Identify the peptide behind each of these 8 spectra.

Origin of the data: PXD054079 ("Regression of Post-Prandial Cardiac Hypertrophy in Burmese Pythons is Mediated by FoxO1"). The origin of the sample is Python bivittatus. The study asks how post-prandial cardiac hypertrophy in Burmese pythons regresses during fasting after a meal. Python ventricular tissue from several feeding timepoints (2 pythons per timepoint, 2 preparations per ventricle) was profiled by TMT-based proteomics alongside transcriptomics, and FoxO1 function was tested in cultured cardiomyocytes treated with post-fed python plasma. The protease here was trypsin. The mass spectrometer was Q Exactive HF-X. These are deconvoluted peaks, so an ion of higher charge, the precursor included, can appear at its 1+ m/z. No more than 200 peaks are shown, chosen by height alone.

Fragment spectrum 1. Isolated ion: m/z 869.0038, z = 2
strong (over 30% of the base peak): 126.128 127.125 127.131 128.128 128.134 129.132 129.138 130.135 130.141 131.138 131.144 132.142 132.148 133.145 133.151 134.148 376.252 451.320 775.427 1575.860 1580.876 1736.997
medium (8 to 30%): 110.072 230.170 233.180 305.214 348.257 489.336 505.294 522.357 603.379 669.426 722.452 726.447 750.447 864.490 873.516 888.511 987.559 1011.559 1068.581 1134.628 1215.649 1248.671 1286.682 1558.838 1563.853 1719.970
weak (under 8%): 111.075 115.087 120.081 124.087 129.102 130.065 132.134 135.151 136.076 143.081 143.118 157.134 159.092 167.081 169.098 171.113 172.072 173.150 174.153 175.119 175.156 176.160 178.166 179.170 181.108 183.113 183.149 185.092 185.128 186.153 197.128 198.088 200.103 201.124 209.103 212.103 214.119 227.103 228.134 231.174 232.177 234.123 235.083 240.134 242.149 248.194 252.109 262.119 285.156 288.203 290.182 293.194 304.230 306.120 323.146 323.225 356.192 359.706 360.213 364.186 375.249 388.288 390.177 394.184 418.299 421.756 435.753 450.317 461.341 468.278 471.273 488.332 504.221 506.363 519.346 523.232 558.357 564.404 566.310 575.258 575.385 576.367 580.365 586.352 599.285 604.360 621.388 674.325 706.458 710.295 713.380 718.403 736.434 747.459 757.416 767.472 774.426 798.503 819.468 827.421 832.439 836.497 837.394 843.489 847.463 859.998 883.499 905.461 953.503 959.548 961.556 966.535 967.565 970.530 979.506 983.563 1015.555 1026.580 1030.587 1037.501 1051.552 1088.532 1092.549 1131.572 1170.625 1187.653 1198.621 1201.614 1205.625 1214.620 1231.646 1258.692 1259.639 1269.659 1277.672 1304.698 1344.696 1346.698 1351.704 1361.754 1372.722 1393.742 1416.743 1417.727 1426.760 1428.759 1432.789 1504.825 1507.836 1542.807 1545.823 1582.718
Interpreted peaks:
- 451.320: y1 +K(+304.21)
- 522.357: y2 +A
- 669.426: y3 +F
- 726.447: y4 +G
- 873.516: y5 +F
- 987.559: y6 +N
- 1134.628: y7 +F
- 1248.671: y8 +N
- 1361.754: y9 +I
- 376.252: b1 +(+304.21)-A
- 489.336: b2 +I
- 603.379: b3 +N
- 750.447: b4 +F
- 864.490: b5 +N
- 1011.559: b6 +F
- 1068.581: b7 +G
- 1215.649: b8 +F
- 1286.682: b9 +A
- 970.530: y6-NH3
- 1231.646: y8-NH3
- 586.352: b3-NH3
- 847.463: b5-NH3
- 1051.552: b7-NH3
- 1198.621: b8-NH3
- 1269.659: b9-NH3
- 348.257: a1
- 461.341: a2
- 575.385: a3
- 722.452: a4
- 836.497: a5
- 983.563: a6
- 1187.653: a8
- 1258.692: a9
- 859.998: p-H2O++
- 1736.997: p
- 228.134: IN internal
- 234.123: NF-CO internal
- 262.119: NF internal
- 523.232: NFNF internal
- 120.081: F immonium
- 305.214: cleaved tag
- 126.128: tag reporter
- 127.125: tag reporter
- 127.131: tag reporter
- 128.128: tag reporter
- 128.134: tag reporter
- 129.132: tag reporter
- 129.138: tag reporter
- 130.135: tag reporter
- 130.141: tag reporter
- 131.138: tag reporter
- 131.144: tag reporter
- 132.134: tag reporter
- 132.142: tag reporter
- 132.148: tag reporter
- 133.145: tag reporter
- 133.151: tag reporter
- 134.148: tag reporter
- 135.151: tag reporter
Rank 1: (+304.21)-AINFNFGFAK(+304.21), 99%
Cleavages seen: 9 of 9
Protein: Glutamine--tRNA ligase (QARS, A0A9F2WF58)
Position in protein: 291-300

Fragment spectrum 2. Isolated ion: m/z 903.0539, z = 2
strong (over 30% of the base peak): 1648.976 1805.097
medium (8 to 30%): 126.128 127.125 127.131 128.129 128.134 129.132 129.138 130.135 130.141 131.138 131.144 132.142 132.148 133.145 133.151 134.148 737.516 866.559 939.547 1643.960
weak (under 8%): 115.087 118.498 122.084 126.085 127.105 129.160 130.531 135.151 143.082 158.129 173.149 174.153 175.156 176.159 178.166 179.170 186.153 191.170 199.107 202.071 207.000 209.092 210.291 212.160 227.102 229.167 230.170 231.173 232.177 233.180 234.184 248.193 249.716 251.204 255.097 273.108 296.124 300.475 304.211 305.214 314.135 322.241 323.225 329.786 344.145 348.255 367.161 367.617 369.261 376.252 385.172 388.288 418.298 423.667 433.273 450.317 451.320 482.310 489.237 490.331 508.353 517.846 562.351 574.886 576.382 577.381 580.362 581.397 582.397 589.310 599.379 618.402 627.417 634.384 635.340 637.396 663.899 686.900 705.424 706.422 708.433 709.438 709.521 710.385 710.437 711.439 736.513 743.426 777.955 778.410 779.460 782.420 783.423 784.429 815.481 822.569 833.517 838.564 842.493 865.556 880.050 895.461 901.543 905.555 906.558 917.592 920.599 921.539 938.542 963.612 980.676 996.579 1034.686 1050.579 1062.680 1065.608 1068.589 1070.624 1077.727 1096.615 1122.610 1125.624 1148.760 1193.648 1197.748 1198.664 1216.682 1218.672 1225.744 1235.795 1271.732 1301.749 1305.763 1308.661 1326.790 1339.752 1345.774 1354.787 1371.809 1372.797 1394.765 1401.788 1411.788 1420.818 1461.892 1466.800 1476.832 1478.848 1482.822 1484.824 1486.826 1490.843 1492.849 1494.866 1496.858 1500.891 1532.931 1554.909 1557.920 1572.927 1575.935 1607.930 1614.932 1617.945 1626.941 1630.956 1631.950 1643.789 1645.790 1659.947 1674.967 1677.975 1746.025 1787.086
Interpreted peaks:
- 451.320: y1 +K(+304.21)
- 580.362: y2 +E
- 743.426: y3 +Y
- 842.493: y4 +V
- 939.547: y5 +P
- 1068.589: y6 +E
- 737.516: b1 +(+304.21)-K(+304.21)
- 866.559: b2 +E
- 963.612: b3 +P
- 1062.680: b4 +V
- 1225.744: b5 +Y
- 1354.787: b6 +E
- 562.351: y2-H2O
- 921.539: y5-H2O
- 1050.579: y6-H2O
- 709.521: a1
- 838.564: a2
- 1034.686: a4
- 1197.748: a5
- 1326.790: a6
- 1805.097: p
- 489.237: EPVY internal
- 305.214: cleaved tag
- 126.128: tag reporter
- 127.125: tag reporter
- 127.131: tag reporter
- 128.129: tag reporter
- 128.134: tag reporter
- 129.132: tag reporter
- 129.138: tag reporter
- 130.135: tag reporter
- 130.141: tag reporter
- 131.138: tag reporter
- 131.144: tag reporter
- 132.142: tag reporter
- 132.148: tag reporter
- 133.145: tag reporter
- 133.151: tag reporter
- 134.148: tag reporter
- 135.151: tag reporter
Rank 1: (+304.21)-K(+304.21)EPVYEK(+304.21), 99%
Cleavages seen: 6 of 6
Protein: Titin (TTN, A0A9F5I8Y1)
Position in protein: 8642-8648

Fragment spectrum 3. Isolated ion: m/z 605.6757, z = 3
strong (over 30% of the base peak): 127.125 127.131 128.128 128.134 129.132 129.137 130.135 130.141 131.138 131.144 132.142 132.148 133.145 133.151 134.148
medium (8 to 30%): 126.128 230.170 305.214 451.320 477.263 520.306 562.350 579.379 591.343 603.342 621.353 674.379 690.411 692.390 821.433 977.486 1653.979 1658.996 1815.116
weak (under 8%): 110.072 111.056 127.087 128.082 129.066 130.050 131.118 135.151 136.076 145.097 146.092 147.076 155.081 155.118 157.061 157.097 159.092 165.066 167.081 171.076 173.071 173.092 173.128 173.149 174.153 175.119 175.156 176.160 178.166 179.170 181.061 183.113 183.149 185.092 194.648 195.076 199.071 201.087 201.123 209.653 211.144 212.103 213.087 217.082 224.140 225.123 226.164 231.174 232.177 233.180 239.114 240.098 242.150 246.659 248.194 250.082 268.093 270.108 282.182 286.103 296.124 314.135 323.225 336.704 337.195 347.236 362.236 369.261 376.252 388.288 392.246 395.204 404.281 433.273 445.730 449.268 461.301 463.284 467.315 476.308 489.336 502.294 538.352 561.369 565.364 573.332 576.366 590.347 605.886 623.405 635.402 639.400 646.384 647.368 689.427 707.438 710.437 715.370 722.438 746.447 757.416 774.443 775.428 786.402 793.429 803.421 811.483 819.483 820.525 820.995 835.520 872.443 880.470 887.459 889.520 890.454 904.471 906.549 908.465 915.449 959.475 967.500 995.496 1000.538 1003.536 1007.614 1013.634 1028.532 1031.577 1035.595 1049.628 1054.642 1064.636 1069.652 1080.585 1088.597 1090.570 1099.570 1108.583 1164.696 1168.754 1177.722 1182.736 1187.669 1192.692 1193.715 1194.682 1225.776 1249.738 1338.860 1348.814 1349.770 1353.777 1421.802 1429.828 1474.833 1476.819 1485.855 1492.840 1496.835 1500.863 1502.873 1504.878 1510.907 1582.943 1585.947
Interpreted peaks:
- 451.320: y1 +K(+304.21)
- 226.164: y1++
- 579.379: y2 +Q
- 707.438: y3 +Q
- 820.525: y4 +L
- 392.246: b1 +(+304.21)-S
- 520.306: b2 +Q
- 621.353: b3 +T
- 692.390: b4 +A
- 821.433: b5 +E
- 908.465: b6 +S
- 995.496: b7 +S
- 1108.583: b8 +L
- 561.369: y2-H2O
- 562.350: y2-NH3
- 689.427: y3-H2O
- 690.411: y3-NH3
- 502.294: b2-H2O
- 603.342: b3-H2O
- 674.379: b4-H2O
- 803.421: b5-H2O
- 890.454: b6-H2O
- 977.486: b7-H2O
- 1090.570: b8-H2O
- 880.470: a6
- 967.500: a7
- 1080.585: a8
- 145.097: TA-CO internal
- 155.081: TA-H2O internal
- 173.092: TA internal
- 173.128: SL-CO internal
- 183.113: SL-H2O internal
- 199.071: ES-H2O internal
- 201.087: AE internal
- 201.123: SL internal
- 217.082: ES internal
- 242.150: LQ internal
- 305.214: cleaved tag
- 126.128: tag reporter
- 127.125: tag reporter
- 127.131: tag reporter
- 128.128: tag reporter
- 128.134: tag reporter
- 129.132: tag reporter
- 129.137: tag reporter
- 130.135: tag reporter
- 130.141: tag reporter
- 131.138: tag reporter
- 131.144: tag reporter
- 132.142: tag reporter
- 132.148: tag reporter
- 133.145: tag reporter
- 133.151: tag reporter
- 134.148: tag reporter
- 135.151: tag reporter
Rank 1: (+304.21)-SQTAESSLQQK(+304.21), 99%
Cleavages seen: 10 of 10
Protein: RUN and FYVE domain-containing protein 1 (RUFY1, A0A9F2QX68)
Position in protein: 458-468

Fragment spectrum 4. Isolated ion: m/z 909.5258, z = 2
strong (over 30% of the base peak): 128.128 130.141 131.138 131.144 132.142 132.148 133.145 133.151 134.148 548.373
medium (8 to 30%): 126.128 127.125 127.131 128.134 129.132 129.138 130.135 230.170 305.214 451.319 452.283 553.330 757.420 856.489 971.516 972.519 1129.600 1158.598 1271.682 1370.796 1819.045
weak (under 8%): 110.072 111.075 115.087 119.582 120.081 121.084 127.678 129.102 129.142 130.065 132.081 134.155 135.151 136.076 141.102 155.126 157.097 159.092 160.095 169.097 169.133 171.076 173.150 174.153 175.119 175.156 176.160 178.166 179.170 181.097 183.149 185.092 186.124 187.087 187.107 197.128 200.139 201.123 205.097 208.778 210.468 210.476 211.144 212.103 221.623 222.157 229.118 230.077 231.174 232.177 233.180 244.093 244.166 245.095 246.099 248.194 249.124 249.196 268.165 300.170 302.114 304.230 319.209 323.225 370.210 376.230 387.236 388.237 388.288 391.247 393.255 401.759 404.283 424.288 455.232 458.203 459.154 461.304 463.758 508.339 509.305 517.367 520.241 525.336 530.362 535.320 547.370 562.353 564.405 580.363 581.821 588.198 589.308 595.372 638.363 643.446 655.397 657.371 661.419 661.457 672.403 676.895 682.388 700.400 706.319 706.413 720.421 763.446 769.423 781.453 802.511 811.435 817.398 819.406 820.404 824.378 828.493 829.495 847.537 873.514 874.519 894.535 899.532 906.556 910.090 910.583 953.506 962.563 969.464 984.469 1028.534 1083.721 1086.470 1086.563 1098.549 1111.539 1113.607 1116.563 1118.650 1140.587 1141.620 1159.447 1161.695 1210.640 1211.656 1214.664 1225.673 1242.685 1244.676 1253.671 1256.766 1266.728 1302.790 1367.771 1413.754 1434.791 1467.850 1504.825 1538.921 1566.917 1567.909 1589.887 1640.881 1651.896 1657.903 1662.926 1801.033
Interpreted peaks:
- 451.319: y1 +K(+304.21)
- 548.373: y2 +P
- 661.457: y3 +I
- 847.537: y4 +W
- 962.563: y5 +D
- 1118.650: y7 +GV
- 452.283: b1 +(+304.21)-F
- 553.330: b2 +T
- 700.400: b3 +F
- 757.420: b4 +G
- 856.489: b5 +V
- 971.516: b6 +D
- 530.362: y2-H2O
- 643.446: y3-H2O
- 535.320: b2-H2O
- 682.388: b3-H2O
- 953.506: b6-H2O
- 424.288: a1
- 525.336: a2
- 672.403: a3
- 828.493: a5
- 129.102: GV-CO internal
- 157.097: GV internal
- 183.149: IP-CO internal
- 205.097: FG internal
- 211.144: IP internal
- 249.124: TF internal
- 300.170: WI internal
- 302.114: DW internal
- 458.203: GVDW internal
- 120.081: F immonium
- 159.092: W immonium
- 305.214: cleaved tag
- 126.128: tag reporter
- 127.125: tag reporter
- 127.131: tag reporter
- 128.128: tag reporter
- 128.134: tag reporter
- 129.132: tag reporter
- 129.138: tag reporter
- 129.142: tag reporter
- 130.135: tag reporter
- 130.141: tag reporter
- 131.138: tag reporter
- 131.144: tag reporter
- 132.142: tag reporter
- 132.148: tag reporter
- 133.145: tag reporter
- 133.151: tag reporter
- 134.148: tag reporter
- 134.155: tag reporter
- 135.151: tag reporter
- 121.084: F immonium iso1
- 160.095: W immonium iso1
Rank 1: (+304.21)-FTFGVDWIPK(+304.21), 99%
Cleavages seen: 9 of 9
Protein: Ubiquitin carboxyl-terminal hydrolase (USP13, A0A9F2KVL4)
Position in protein: 523-532

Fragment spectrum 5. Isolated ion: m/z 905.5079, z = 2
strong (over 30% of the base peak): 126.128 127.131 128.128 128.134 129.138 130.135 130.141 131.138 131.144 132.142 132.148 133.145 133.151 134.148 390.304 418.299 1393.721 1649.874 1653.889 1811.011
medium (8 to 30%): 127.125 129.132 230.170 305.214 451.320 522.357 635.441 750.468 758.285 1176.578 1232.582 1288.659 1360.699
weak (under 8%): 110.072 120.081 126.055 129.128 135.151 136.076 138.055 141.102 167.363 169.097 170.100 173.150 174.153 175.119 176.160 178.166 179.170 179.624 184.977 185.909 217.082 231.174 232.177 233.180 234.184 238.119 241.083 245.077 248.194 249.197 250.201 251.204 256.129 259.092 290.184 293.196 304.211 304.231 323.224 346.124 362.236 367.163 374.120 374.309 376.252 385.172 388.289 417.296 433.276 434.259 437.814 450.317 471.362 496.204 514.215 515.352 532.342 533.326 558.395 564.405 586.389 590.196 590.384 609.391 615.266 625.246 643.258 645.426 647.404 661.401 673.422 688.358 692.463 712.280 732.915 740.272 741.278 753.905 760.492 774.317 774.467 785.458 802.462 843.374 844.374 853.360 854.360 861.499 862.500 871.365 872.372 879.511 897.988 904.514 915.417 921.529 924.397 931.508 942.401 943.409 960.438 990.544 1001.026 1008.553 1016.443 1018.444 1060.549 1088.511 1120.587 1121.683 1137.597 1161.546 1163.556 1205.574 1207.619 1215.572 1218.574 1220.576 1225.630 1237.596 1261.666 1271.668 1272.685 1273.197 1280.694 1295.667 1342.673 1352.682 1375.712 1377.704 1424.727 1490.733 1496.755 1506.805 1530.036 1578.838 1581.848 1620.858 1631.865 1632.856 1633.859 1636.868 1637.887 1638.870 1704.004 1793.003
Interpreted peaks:
- 451.320: y1 +K(+304.21)
- 522.357: y2 +A
- 635.441: y3 +I
- 750.468: y4 +D
- 879.511: y5 +E
- 1008.553: y6 +E
- 1137.597: y7 +E
- 1295.667: y9 +AS
- 418.299: b1 +(+304.21)-L
- 515.352: b2 +P
- 586.389: b3 +A
- 673.422: b4 +S
- 802.462: b5 +E
- 931.508: b6 +E
- 1060.549: b7 +E
- 1288.659: b9 +DI
- 861.499: y5-H2O
- 990.544: y6-H2O
- 390.304: a1
- 558.395: a3
- 645.426: a4
- 774.467: a5
- 141.102: PA-CO internal
- 169.097: PA internal
- 217.082: SE internal
- 238.119: PAS-H2O internal
- 241.083: EE-H2O internal
- 245.077: ED internal
- 256.129: PAS internal
- 259.092: EE internal
- 346.124: SEE internal
- 374.120: EED internal
- 385.172: PASE internal
- 514.215: PASEE internal
- 643.258: PASEEE internal
- 305.214: cleaved tag
- 126.128: tag reporter
- 127.125: tag reporter
- 127.131: tag reporter
- 128.128: tag reporter
- 128.134: tag reporter
- 129.128: tag reporter
- 129.132: tag reporter
- 129.138: tag reporter
- 130.135: tag reporter
- 130.141: tag reporter
- 131.138: tag reporter
- 131.144: tag reporter
- 132.142: tag reporter
- 132.148: tag reporter
- 133.145: tag reporter
- 133.151: tag reporter
- 134.148: tag reporter
- 135.151: tag reporter
- 170.100: PA internal iso1
Rank 1: (+304.21)-LPASEEEDIAK(+304.21), 99%
Cleavages seen: 10 of 10
Protein: Small ribosomal subunit protein mS27 (MRPS27, A0A9F2KVJ3)
Position in protein: 356-366

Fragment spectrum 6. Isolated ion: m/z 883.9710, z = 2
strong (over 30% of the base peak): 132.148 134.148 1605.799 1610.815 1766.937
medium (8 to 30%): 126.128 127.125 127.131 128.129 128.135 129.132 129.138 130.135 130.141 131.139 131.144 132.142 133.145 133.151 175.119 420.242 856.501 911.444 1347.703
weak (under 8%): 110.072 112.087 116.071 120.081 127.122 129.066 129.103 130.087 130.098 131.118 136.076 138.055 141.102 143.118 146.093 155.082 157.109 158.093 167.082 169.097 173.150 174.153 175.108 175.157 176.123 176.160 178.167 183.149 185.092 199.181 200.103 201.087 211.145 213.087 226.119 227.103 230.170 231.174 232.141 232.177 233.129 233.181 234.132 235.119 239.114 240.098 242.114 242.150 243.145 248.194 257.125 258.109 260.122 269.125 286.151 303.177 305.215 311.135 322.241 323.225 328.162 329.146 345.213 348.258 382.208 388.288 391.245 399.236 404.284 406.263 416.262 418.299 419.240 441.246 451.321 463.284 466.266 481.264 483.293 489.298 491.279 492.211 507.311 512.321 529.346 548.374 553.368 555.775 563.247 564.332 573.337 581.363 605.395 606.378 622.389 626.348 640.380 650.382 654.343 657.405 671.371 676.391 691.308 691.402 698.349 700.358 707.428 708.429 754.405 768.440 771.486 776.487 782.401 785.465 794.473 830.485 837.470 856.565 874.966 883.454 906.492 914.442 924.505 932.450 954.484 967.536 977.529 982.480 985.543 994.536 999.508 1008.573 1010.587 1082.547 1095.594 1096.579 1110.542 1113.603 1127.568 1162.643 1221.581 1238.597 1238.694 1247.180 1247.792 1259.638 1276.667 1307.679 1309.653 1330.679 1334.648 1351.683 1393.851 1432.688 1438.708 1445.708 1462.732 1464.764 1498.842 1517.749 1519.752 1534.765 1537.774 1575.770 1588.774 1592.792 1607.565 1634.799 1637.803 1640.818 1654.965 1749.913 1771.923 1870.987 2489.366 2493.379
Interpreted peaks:
- 175.119: y1 +R
- 303.177: y2 +Q
- 416.262: y3 +L
- 529.346: y4 +L
- 657.405: y5 +Q
- 785.465: y6 +Q
- 856.501: y7 +A
- 985.543: y8 +E
- 1113.603: y9 +Q
- 1276.667: y10 +Y
- 1347.703: y11 +A
- 420.242: b1 +(+304.21)-D
- 491.279: b2 +A
- 654.343: b3 +Y
- 782.401: b4 +Q
- 911.444: b5 +E
- 982.480: b6 +A
- 1110.542: b7 +Q
- 1238.597: b8 +Q
- 1351.683: b9 +L
- 1464.764: b10 +L
- 157.109: y1-H2O
- 158.093: y1-NH3
- 286.151: y2-NH3
- 399.236: y3-NH3
- 512.321: y4-NH3
- 640.380: y5-NH3
- 768.440: y6-NH3
- 967.536: y8-H2O
- 1095.594: y9-H2O
- 1096.579: y9-NH3
- 1259.638: y10-NH3
- 1330.679: y11-NH3
- 1221.581: b8-NH3
- 1334.648: b9-NH3
- 463.284: a2
- 626.348: a3
- 754.405: a4
- 883.454: a5
- 954.484: a6
- 1082.547: a7
- 874.966: p-H2O++
- 1766.937: p
- 311.135: QEA-H2O internal
- 328.162: AQQ internal
- 329.146: QEA internal
- 441.246: AQQL internal
- 483.293: QQLL internal
- 492.211: AYQE internal
- 112.087: R-NH3 immonium
- 136.076: Y immonium
- 305.215: cleaved tag
- 126.128: tag reporter
- 127.122: tag reporter
- 127.125: tag reporter
- 127.131: tag reporter
- 128.129: tag reporter
- 128.135: tag reporter
- 129.132: tag reporter
- 129.138: tag reporter
- 130.135: tag reporter
- 130.141: tag reporter
- 131.139: tag reporter
- 131.144: tag reporter
- 132.142: tag reporter
- 132.148: tag reporter
- 133.145: tag reporter
- 133.151: tag reporter
- 134.148: tag reporter
- 176.123: y1 iso1
Rank 1: (+304.21)-DAYQEAQQLLQR, 99%
Cleavages seen: 11 of 11
Protein: G protein-coupled receptor kinase (GRK2, A0A9F2WCK8)
Position in protein: 649-660

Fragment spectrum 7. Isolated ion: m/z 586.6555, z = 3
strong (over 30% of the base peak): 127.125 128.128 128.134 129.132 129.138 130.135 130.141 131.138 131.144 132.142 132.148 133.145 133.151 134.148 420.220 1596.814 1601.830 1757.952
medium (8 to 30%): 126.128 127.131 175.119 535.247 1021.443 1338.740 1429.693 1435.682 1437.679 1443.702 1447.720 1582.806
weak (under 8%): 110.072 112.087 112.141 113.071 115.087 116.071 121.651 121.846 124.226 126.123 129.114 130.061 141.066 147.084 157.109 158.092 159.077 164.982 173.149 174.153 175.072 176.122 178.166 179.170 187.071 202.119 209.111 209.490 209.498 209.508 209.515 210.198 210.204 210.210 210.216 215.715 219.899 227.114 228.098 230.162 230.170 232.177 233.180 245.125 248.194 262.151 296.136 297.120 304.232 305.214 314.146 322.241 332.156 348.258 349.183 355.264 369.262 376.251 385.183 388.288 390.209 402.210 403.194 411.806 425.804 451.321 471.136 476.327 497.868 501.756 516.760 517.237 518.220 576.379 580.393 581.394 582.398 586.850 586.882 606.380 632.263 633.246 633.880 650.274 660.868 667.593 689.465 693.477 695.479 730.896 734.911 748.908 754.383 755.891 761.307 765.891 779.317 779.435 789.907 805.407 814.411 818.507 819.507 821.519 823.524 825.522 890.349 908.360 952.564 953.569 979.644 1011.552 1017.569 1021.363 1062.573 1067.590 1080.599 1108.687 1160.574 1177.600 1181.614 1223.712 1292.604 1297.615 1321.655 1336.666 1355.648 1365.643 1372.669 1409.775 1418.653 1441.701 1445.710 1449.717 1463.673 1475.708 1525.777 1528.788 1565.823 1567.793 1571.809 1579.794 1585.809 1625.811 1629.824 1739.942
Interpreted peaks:
- 175.119: y1 +R
- 262.151: y2 +S
- 349.183: y3 +S
- 420.220: y4 +A
- 535.247: y5 +D
- 650.274: y6 +D
- 779.317: y7 +E
- 908.360: y8 +E
- 1021.443: y9 +I
- 369.262: b1++ +(+304.21)-K(+304.21)
- 425.804: b2++ +I
- 979.644: b3 +E
- 1108.687: b4 +E
- 1223.712: b5 +D
- 1338.740: b6 +D
- 1409.775: b7 +A
- 748.908: b8++ +S
- 157.109: y1-H2O
- 158.092: y1-NH3
- 245.125: y2-NH3
- 332.156: y3-NH3
- 402.210: y4-H2O
- 403.194: y4-NH3
- 517.237: y5-H2O
- 518.220: y5-NH3
- 632.263: y6-H2O
- 633.246: y6-NH3
- 761.307: y7-H2O
- 890.349: y8-H2O
- 660.868: b6-H2O++
- 1565.823: b9-H2O
- 1757.952: p
- 112.087: R-NH3 immonium
- 129.114: R immonium
- 305.214: cleaved tag
- 126.123: tag reporter
- 126.128: tag reporter
- 127.125: tag reporter
- 127.131: tag reporter
- 128.128: tag reporter
- 128.134: tag reporter
- 129.132: tag reporter
- 129.138: tag reporter
- 130.135: tag reporter
- 130.141: tag reporter
- 131.138: tag reporter
- 131.144: tag reporter
- 132.142: tag reporter
- 132.148: tag reporter
- 133.145: tag reporter
- 133.151: tag reporter
- 134.148: tag reporter
- 176.122: y1 iso1
Rank 1: (+304.21)-K(+304.21)IEEDDASSR, 99%
Cleavages seen: 9 of 9
Protein: Ubiquitin recognition factor in ER-associated degradation protein 1 (UFD1, A0A9F2KU15)
Position in protein: 280-289

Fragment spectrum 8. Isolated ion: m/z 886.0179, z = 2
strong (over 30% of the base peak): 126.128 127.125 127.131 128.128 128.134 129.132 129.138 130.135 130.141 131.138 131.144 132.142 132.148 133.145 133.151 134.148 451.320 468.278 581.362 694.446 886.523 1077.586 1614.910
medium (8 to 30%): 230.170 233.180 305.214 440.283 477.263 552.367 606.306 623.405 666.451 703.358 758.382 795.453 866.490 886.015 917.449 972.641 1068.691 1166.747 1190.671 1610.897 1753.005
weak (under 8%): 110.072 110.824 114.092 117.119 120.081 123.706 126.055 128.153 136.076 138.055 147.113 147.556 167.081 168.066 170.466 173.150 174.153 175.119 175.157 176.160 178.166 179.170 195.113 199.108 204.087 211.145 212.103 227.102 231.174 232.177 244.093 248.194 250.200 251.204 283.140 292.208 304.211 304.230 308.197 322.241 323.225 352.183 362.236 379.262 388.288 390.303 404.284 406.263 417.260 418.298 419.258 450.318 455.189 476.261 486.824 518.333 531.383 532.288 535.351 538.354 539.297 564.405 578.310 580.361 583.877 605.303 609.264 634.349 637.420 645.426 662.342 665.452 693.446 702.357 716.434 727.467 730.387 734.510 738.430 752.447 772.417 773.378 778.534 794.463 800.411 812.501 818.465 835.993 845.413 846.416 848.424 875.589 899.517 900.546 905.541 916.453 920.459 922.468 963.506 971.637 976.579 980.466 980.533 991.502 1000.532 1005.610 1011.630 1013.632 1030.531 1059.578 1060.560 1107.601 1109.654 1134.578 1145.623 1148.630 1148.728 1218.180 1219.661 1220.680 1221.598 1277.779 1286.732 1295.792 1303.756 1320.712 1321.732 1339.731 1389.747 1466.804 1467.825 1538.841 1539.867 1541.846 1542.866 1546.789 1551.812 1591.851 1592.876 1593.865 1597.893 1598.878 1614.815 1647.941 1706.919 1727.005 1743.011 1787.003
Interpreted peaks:
- 451.320: y1 +K(+304.21)
- 552.367: y2 +T
- 623.405: y3 +A
- 738.430: y4 +D
- 795.453: y5 +G
- 866.490: y6 +A
- 980.533: y7 +N
- 1077.586: y8 +P
- 539.297: y8++
- 1190.671: y9 +I
- 1303.756: y10 +L
- 468.278: b1 +(+304.21)-Y
- 581.362: b2 +L
- 694.446: b3 +I
- 905.541: b5 +PN
- 976.579: b6 +A
- 1148.630: b8 +GD
- 1219.661: b9 +A
- 1320.712: b10 +T
- 963.506: y7-NH3
- 1059.578: y8-H2O
- 1060.560: y8-NH3
- 1286.732: y10-NH3
- 440.283: a1
- 666.451: a3
- 886.015: p++
- 211.145: IP internal
- 212.103: PN internal
- 244.093: AGD internal
- 283.140: PNA internal
- 455.189: PNAGD internal
- 136.076: Y immonium
- 305.214: cleaved tag
- 126.128: tag reporter
- 127.125: tag reporter
- 127.131: tag reporter
- 128.128: tag reporter
- 128.134: tag reporter
- 129.132: tag reporter
- 129.138: tag reporter
- 130.135: tag reporter
- 130.141: tag reporter
- 131.138: tag reporter
- 131.144: tag reporter
- 132.142: tag reporter
- 132.148: tag reporter
- 133.145: tag reporter
- 133.151: tag reporter
- 134.148: tag reporter
- 886.523: p++ iso1
Rank 1: (+304.21)-YLIPNAGDATK(+304.21), 99%
Cleavages seen: 10 of 10
Protein: TBC1 domain family member 23 (TBC1D23, A0A9F2QBU5)
Position in protein: 671-681